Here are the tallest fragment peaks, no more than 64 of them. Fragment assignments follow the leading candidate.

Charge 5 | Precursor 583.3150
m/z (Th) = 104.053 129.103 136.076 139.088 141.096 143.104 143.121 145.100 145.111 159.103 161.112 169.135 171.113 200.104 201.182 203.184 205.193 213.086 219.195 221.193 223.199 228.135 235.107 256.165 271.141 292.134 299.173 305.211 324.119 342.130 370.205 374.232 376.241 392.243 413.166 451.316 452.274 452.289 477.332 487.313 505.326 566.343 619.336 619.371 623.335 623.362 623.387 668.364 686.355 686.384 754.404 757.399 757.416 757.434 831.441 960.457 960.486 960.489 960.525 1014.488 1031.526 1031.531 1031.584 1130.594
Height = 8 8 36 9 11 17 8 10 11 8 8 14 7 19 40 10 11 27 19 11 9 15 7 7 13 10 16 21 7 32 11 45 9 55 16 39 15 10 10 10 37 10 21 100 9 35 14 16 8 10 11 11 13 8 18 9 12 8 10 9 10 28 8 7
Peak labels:
Imm-M: 104.053
Imm-Y: 136.076
GAA internal: 200.104
AAI internal: 256.165
QAA internal: 271.141
whole tag: 305.211
PDE-H2O internal: 324.119
PDE internal: 342.130
AAVQ internal: 370.205
b(1): 392.243
PDEA internal: 413.166
y(1): 451.316
a(2): 477.332
b(2)-H2O: 487.313
b(2): 505.326
y(2): 566.343
b(3): 619.371
y(3): 623.362
y(4): 754.404
b(5): 831.441
b(6): 960.489
b(7): 1031.531
b(8): 1130.594
Suggested sequence: (+304.21)-SINPDEAVAYGAAVQAAILMGDK(+304.21)
Estimated probability: 0.99
PTMs: an iTRAQ 8-plex tag on the N-terminus and an iTRAQ 8-plex tag on K23
Error: -6.5 ppm
Explained intensity: 50%
Bond coverage: 11 of 22
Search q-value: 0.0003
Precursor neutral mass: 2911.539 Da

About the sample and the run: Sample: Felis catus. Sample details: time: 7 days post-infection. Protease: trypsin. Instrument for these spectra: TripleTOF 5600.